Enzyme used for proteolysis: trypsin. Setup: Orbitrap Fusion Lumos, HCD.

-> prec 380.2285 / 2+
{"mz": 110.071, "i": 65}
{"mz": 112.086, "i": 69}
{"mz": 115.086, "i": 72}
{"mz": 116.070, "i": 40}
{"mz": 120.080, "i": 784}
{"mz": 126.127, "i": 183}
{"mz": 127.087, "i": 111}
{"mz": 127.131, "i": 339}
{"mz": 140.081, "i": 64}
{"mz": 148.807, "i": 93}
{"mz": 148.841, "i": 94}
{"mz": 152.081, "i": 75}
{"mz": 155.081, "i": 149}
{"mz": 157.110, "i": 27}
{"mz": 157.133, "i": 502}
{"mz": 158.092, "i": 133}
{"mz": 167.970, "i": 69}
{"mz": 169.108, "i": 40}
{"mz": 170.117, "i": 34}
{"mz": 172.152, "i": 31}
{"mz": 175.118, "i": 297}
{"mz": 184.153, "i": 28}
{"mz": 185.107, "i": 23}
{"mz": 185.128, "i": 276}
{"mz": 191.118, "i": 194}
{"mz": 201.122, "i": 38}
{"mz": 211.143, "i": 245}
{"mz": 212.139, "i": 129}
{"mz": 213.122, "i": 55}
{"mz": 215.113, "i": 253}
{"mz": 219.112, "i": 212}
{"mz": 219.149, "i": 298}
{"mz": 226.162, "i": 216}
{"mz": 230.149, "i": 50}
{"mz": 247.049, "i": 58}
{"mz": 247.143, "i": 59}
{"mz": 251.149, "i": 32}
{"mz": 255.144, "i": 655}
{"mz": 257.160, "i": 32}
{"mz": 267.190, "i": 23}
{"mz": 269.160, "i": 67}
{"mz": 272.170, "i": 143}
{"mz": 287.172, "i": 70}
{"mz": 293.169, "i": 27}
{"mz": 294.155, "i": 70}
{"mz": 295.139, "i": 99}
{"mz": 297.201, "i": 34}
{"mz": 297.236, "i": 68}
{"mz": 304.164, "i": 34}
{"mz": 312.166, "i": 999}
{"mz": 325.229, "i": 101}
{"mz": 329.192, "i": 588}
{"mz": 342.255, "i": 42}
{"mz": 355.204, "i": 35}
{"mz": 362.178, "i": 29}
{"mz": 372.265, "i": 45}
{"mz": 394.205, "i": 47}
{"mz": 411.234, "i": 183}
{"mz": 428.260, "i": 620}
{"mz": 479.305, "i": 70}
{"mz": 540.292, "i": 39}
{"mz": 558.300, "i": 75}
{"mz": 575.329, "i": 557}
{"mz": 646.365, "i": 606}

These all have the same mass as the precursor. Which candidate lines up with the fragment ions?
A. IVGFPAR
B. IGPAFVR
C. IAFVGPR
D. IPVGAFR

Option: C; peptide: IAFVGPR. b and y ions matched: 2 for A, 2 for B, 7 for C and 3 for D.

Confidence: very strong
Assigned peaks: y3-NH3 at 312.17, imm(F) at 120.08, y2-NH3 at 255.14, y4 at 428.26, y6 at 646.37, y3 at 329.19, y5 at 575.33, a2 at 157.13, FV-CO internal at 219.15, y1 at 175.12, b2 at 185.13, AF internal at 219.11, AF-CO internal at 191.12, y4-NH3 at 411.23, GP internal at 155.08, y2 at 272.17, y1-NH3 at 158.09, GP-CO internal at 127.09, y5-NH3 at 558.30, imm(R-NH3) at 112.09, FV internal at 247.14, FVG internal at 304.16, y1-H2O at 157.11